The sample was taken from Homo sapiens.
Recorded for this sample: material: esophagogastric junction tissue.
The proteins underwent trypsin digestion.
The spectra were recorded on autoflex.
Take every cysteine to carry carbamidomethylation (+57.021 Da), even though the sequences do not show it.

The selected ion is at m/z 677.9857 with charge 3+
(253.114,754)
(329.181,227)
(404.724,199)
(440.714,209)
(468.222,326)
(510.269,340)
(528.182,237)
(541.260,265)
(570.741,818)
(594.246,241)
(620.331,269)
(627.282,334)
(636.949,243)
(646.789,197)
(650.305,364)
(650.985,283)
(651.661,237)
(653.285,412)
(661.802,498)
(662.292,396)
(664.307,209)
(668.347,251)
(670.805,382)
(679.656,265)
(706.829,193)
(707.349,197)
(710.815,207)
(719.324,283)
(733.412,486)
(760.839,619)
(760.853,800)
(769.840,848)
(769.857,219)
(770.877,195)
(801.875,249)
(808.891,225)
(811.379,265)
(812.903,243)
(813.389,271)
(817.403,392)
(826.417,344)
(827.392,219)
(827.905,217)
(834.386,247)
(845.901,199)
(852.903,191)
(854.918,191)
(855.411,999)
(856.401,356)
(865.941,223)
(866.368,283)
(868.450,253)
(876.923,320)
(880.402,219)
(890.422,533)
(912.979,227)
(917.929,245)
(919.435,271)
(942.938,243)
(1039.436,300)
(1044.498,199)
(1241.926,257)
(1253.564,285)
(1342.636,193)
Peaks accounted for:
- 253.114: y2
- 942.938: y17++
- 627.282: b5
- 570.741: b9++
- 1253.564: b10
- 670.805: b11++
- 719.324: b12++
- 769.857: b13++
- 854.918: b15++
- 890.422: b16++
- 661.802: b11-H2O++
- 662.292: b11-NH3++
- 710.815: b12-NH3++
- 760.853: b13-H2O++
- 845.901: b15-H2O++
- 329.181: internal IGAS
Candidate peptides:
* FVQDHFDHNISPTIGASF, probability 99%
PTMs: none | Matched intensity: 31% | Measured neutral mass: 2030.935 Da | Specificity: one end was not made by the enzyme